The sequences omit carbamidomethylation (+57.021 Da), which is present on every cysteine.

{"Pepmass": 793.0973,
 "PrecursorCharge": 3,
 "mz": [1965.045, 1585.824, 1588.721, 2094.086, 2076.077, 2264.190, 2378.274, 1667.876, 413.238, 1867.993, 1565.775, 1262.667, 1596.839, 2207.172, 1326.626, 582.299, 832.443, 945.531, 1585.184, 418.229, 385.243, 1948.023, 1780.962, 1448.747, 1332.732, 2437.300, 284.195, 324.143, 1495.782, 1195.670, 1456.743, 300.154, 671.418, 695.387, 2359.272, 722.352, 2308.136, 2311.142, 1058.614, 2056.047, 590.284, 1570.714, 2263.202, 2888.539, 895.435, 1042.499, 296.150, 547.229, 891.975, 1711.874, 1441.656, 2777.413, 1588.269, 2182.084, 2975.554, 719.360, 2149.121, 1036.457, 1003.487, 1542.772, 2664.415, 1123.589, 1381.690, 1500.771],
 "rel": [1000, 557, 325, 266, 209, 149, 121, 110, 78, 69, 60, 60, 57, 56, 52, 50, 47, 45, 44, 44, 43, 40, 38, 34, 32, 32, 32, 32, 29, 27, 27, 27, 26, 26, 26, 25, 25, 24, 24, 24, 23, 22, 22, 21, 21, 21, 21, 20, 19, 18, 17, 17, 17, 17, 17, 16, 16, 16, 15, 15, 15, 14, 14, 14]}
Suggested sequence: IGIEPSLATYHHIIHLFYPR - 99%
PTMs: none
Chemical formula: C114H169N29O27
Theoretical neutral mass: 2376.2743 Da
Precursor error: -1.8 ppm
Backbone bonds with an ion: 16 of 19
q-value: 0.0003
Source protein: Small ribosomal subunit protein mS39 (Ptcd3, Q14C51)
Specificity: one end was not made by the enzyme
Ions assigned: 284.195 b3, 300.154 internal-GIE, 385.243 a4, 413.238 b4, 582.299 y4, 695.387 y5, 832.443 y6, 945.531 y7, 1058.614 y8, 1123.589 y19-H2O(2+), 1195.670 y9, 1332.732 y10, 1495.782 y11, 1596.839 y12, 1667.876 y13, 1780.962 y14, 1867.993 y15, 1948.023 y16-NH3, 1965.045 y16, 2076.077 y17-H2O, 2094.086 y17, 2207.172 y18, 2264.190 y19

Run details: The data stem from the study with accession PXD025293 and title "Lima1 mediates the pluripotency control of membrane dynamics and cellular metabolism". Sample species: Mus musculus. Experimental condition: treatment: proximity-dependent biotinylation of Lima1 interactors; extract: anti-biotin antibody enrichment of biotinylated peptides. The protease used was trypsin. Data acquired on timsTOF Pro. The software merged each recognised isotope cluster into one peak at charge 1.